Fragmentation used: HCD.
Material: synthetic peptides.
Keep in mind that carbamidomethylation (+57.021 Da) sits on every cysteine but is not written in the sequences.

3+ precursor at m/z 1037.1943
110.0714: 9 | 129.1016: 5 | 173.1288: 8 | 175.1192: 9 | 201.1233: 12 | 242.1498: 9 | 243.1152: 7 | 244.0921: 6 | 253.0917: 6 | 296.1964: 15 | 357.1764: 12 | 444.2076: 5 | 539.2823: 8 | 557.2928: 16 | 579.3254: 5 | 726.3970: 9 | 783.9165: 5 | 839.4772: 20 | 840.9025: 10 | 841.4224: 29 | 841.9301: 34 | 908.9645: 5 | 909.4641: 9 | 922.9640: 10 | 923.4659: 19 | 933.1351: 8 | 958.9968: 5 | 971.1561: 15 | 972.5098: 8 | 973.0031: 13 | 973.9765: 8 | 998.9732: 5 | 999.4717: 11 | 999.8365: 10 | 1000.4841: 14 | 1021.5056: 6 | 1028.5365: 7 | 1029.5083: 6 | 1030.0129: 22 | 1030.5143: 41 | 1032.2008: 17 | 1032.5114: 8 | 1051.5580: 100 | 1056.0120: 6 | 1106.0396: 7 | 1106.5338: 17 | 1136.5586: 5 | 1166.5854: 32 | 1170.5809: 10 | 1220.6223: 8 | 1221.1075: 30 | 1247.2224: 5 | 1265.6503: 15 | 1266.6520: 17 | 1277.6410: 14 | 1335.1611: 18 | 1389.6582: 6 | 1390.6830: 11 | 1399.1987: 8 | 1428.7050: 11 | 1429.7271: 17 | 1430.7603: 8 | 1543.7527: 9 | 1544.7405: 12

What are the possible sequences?
LSIQDITKTLGQMHDYVDPDIFYAGIR
Match confidence: near certain, 99%

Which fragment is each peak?
immonium H = 110.0714; a2 = 173.1288; y1 = 175.1192; b2 = 201.1233; IQ internal = 242.1498; QD internal = 244.0921; HD internal = 253.0917; b3-H2O = 296.1964; IQD internal = 357.1764; SIQD internal = 444.2076; b5-H2O = 539.2823; b5 = 557.2928; y5 = 579.3254; y6 = 726.3970; b14 2+ = 783.9165; y7 = 839.4772; y14 2+ = 840.9025; b15 2+ = 841.4224; b15 2+ M+1 = 841.9301; b16 2+ = 922.9640; b16 2+ M+1 = 923.4659; b17 2+ = 972.5098; b17 2+ M+1 = 973.0031; y17 2+ = 998.9732; y17 2+ M+1 = 999.4717; b18-NH3 2+ = 1021.5056; b18 2+ = 1030.0129; b18 2+ M+1 = 1030.5143; y9 = 1051.5580; y19 2+ = 1106.0396; y10 = 1166.5854; y21 2+ = 1220.6223; y11 = 1265.6503; y11 M+1 = 1266.6520; y24-H2O 2+ = 1389.6582; y12 = 1428.7050; y13 = 1543.7527

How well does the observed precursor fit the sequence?
m/z (calc) = 1037.1936; error = +0.7 ppm.

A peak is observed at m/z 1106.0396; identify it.
m/z 1106.0396 corresponds to y19 2+, i.e. the last 19 residues (TLGQMHDYVDPDIFYAGIR), charge 2+.